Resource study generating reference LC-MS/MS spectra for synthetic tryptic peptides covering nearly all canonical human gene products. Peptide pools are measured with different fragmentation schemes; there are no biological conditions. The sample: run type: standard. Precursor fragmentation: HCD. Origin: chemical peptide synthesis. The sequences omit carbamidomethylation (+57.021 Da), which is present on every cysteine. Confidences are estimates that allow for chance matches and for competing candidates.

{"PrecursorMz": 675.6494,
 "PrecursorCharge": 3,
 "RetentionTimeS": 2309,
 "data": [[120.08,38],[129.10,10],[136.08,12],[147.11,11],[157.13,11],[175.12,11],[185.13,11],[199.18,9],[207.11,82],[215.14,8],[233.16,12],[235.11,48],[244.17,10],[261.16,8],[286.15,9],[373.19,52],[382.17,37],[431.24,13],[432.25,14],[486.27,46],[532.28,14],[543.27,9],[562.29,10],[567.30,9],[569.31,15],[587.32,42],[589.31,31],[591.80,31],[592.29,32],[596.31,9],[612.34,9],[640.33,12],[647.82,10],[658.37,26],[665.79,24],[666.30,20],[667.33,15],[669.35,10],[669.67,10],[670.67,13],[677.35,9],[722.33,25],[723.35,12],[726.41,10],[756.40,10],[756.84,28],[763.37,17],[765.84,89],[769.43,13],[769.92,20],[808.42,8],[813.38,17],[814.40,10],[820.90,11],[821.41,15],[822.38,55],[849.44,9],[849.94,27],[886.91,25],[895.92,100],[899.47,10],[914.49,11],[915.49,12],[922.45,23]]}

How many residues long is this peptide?
The peptide is 19 residues long.

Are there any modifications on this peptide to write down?
No, none.

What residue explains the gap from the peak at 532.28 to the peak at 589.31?
The distance between the peaks is 57.03, which fits the residue mass of glycine (G), 57.02.

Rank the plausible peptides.
- SFFISLGHDEESSGTGAQR: 0.99

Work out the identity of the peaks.
immonium F: 120.08
y1: 175.12
a2: 207.11
internal FI-CO: 233.16
b2: 235.11
internal FI: 261.16
y8-H2O^2: 373.19
b3: 382.17
y4: 431.24
y5: 532.28
y6: 589.31
y13^2: 665.79
b12-H2O^2: 666.30
y14^2: 722.33
y15-H2O^2: 756.84
y8: 763.37
y15^2: 765.84
y16-H2O^2: 813.38
y16^2: 822.38
y17-H2O^2: 886.91
y17^2: 895.92